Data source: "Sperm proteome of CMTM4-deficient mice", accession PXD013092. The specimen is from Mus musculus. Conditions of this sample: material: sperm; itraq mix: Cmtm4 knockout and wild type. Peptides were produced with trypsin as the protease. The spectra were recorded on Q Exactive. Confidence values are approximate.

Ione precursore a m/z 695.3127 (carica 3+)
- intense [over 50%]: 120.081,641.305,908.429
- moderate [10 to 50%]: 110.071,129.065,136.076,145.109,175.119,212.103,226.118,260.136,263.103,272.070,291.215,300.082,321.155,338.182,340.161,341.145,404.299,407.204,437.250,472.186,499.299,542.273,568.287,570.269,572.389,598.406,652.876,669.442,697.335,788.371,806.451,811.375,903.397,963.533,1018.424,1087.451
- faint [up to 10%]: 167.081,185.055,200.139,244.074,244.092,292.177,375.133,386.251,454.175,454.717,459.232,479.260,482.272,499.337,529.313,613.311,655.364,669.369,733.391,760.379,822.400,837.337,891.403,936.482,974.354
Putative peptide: [+144.1021]-FDYAFDDSAPNEMVYR
Confidence in the match: very strong
Bonds covered: 14 of 15 | Protein match: Kinesin-like protein KIF2A (Kif2a, P28740) | Position in protein: 275-290 | Taxon: Mus musculus | Measured neutral mass: 2082.916 Da
Ions assigned:
y1: 175.119
y2: 338.182
y3: 437.250
y4: 568.287
y5: 697.335
y6: 811.375
y7: 908.429
y7++: 454.717
b1: 292.177
b2: 407.204
b3: 570.269
b4: 641.305
b5: 788.371
b6: 903.397
b7: 1018.424
y2-NH3: 321.155
y5-H2O++: 340.161
y7-NH3: 891.403
b8-H2O: 1087.451
a3: 542.273
a4: 613.311
a5: 760.379
int(PN): 212.103
int(NE): 244.092
int(FD): 263.103
int(PNE): 341.145
int(NEM): 375.133
int(PNEM): 472.186
imm F: 120.081
imm Y: 136.076
intact tag: 145.109